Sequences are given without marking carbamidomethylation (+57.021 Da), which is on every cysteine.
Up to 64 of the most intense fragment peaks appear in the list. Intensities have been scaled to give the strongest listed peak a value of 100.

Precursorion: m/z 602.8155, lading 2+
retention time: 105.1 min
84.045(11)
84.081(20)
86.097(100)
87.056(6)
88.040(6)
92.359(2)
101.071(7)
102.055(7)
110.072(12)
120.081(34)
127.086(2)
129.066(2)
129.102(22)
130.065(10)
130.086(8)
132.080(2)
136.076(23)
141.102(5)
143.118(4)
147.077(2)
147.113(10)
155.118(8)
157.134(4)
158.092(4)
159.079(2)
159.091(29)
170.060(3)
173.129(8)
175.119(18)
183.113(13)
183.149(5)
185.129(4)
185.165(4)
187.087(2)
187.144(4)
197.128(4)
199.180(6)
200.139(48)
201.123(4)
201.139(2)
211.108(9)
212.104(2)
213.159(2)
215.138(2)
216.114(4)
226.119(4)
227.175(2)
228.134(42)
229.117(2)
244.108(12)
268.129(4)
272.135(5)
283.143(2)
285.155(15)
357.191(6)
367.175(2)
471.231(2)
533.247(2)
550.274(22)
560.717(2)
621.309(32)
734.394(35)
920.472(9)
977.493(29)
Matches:
#1 NLGWLAGGFNR, high, 99%
Modifications: none
Monoisotopic mass: 1203.6149 Da
Mass error: +1.3 ppm
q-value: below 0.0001
Precursor neutral mass: 1203.616 Da
Residues whose order the peaks leave open: N1-L2, G7-N10
Assigned peaks: y1 at 175.119; y5 at 550.274; y6 at 621.309; y7 at 734.394; y8 at 920.472; y9 at 977.493; b2 at 228.134; b3 at 285.155; b4 at 471.231; y1-NH3 at 158.092; y2-NH3 at 272.135; y5-NH3 at 533.247; b2-NH3 at 211.108; b3-NH3 at 268.129; a1 at 87.056; a2 at 200.139; internal AG-CO at 101.071; internal AG at 129.066; internal LA-CO at 157.134; internal LA at 185.129; internal GW-CO at 216.114; internal GW at 244.108; internal LGW at 357.191; immonium L/I at 86.097; immonium F at 120.081; immonium W at 159.091

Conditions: organism=Glycine max. Peptides were generated by digestion with trypsin. The measurements were made on Q Exactive HF.